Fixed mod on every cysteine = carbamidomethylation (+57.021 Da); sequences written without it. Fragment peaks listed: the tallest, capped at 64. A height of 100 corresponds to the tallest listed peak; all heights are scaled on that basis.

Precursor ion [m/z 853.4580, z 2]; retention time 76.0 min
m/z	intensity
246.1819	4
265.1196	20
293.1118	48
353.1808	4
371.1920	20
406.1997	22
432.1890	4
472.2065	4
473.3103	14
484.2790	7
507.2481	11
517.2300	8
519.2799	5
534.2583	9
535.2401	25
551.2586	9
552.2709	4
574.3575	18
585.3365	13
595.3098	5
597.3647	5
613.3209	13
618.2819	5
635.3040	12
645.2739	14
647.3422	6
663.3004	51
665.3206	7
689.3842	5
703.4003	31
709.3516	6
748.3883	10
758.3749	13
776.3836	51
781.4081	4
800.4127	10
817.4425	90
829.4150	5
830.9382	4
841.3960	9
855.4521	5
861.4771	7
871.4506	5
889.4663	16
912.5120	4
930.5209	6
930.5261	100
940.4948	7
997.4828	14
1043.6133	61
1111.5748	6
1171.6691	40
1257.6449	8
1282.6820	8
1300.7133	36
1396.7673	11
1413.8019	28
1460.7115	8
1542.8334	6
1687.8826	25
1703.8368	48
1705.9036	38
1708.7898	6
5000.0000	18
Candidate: YEIEQLINETNIVK (firm)
Modifications: none; Formula: C76H124N18O26; Calculated monoisotopic mass: 1704.8934 Da; Precursor mass error: +4.7 ppm; Matched intensity: 73%; Cleavages seen: 11 of 13; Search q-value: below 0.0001; Order taken from the database: N11-I12, V13-K14
Annotated peaks:
- 246.1819: y2
- 265.1196: a2
- 293.1118: b2
- 353.1808: IEQ-H2O internal
- 371.1920: IEQ internal
- 406.1997: b3
- 473.3103: y4
- 484.2790: IEQL internal
- 507.2481: a4
- 517.2300: b4-H2O
- 535.2401: b4
- 574.3575: y5
- 635.3040: a5
- 663.3004: b5
- 703.4003: y6
- 748.3883: a6
- 758.3749: b6-H2O
- 776.3836: b6
- 800.4127: y7-NH3
- 817.4425: y7
- 861.4771: a7
- 871.4506: b7-H2O
- 889.4663: b7
- 912.5120: y8-H2O
- 930.5261: y8
- 1043.6133: y9
- 1171.6691: y10
- 1300.7133: y11
- 1396.7673: y12-NH3
- 1413.8019: y12
- 1542.8334: y13
- 1705.9036: p

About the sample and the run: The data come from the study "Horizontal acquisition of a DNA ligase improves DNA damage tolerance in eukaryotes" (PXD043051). In terms of species, the sample is from Adineta vaga. The sample: material: whole animal soluble protein extract. Digest: trypsin. The instrument used was timsTOF Pro.